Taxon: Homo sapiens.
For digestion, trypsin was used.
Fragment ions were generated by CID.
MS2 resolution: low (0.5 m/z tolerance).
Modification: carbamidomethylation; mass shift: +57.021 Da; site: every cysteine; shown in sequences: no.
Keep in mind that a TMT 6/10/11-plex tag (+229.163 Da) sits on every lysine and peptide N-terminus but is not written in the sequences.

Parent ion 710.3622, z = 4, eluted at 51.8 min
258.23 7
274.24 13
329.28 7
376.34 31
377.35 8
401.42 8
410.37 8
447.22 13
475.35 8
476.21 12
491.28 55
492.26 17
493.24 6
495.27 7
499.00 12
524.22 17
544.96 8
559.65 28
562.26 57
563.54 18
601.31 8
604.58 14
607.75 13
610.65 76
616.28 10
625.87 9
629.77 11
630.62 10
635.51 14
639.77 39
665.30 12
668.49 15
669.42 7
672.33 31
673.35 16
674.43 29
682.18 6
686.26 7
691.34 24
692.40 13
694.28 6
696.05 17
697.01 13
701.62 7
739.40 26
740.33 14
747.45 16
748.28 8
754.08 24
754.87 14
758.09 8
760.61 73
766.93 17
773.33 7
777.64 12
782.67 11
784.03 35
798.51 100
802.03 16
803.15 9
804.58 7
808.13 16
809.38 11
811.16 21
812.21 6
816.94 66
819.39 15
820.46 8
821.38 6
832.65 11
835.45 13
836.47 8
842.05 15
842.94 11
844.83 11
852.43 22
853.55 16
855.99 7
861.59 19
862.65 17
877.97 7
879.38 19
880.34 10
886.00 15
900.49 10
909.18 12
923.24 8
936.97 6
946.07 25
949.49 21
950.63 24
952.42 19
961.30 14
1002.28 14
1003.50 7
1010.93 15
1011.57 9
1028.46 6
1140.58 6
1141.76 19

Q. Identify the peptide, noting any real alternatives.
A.
  VFPVYNPATGEQVCEVQEADK, 0.99

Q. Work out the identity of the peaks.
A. {"376.34": "y1", "491.28": "y2", "562.26": "y3", "691.34": "y4", "819.39": "y5", "410.37": "y5 2+", "861.59": "y13 2+", "329.28": "b1", "476.21": "b2", "672.33": "b4", "835.45": "b5", "949.49": "b6", "766.93": "b12 2+", "900.49": "y6-H2O", "773.33": "y11-H2O 2+", "1028.46": "b7-H2O", "377.35": "y1 M+1", "492.26": "y2 M+1", "692.40": "y4 M+1", "820.46": "y5 M+1", "836.47": "b5 M+1"}